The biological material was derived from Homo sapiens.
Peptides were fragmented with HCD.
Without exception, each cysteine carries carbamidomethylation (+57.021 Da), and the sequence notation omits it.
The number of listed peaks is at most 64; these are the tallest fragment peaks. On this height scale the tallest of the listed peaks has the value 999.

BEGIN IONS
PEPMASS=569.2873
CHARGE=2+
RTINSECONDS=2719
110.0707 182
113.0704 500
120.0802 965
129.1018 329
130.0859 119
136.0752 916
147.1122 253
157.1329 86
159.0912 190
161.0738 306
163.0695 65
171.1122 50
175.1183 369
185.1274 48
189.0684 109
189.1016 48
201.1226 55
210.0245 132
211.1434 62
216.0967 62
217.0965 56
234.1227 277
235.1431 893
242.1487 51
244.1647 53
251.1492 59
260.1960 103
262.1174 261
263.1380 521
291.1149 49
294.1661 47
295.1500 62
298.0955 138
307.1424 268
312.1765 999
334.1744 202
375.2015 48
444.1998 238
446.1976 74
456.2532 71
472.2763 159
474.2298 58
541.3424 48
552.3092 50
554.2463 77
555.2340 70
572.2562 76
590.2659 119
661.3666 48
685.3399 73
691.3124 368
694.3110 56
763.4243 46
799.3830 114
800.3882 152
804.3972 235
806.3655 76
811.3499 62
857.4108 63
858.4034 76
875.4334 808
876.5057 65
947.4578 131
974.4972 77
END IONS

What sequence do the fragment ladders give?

Precursor record: m/z 569.2873 | charge 2+ | neutral mass 1136.560 Da.

y ladder as read from the C-terminus, with water plus a proton (19.018) as the base:
y1 175.1183: +156.1005 = R
y2 312.1765: +137.0582 = H
y4 590.2659: +278.0894 = a mass that would fit D + Y, or F + M, or M + M(+15.99)
y5 691.3124: +101.0465 = T
y6 804.3972: +113.0848 = L/I
y7 875.4334: +71.0362 = A
y8 974.4972: +99.0638 = V
From the end of the y ladder to the whole peptide (MH+): 163.07 = Y

b series read N-terminus first; origin at a proton (1.007):
b2 263.1380: +262.1307 = a mass that would fit V + Y
b3 334.1744: +71.0364 = A

The steps fix YVALT{278.0894}HR, where a mass stands for residues that they leave open. L is written for L/I.

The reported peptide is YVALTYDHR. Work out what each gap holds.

278.0894 Da is YD, whose residues add up to 278.090.
Calculated mass 1136.561 Da; observed 1136.560 Da.

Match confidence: firm, 99%
Annotation: Imm-H at 110.0707, Imm-Y at 136.0752, internal AL-28 at 157.1329, internal VA at 171.1122, y1 at 175.1183, internal AL at 185.1274, a2 at 235.1431, b2 at 263.1380, y2-18 at 294.1661, y2-17 at 295.1500, y2 at 312.1765, b3 at 334.1744, y4-18 at 572.2562, y4 at 590.2659, y5 at 691.3124, y6 at 804.3972, y7-17 at 858.4034, y7 at 875.4334, y8 at 974.4972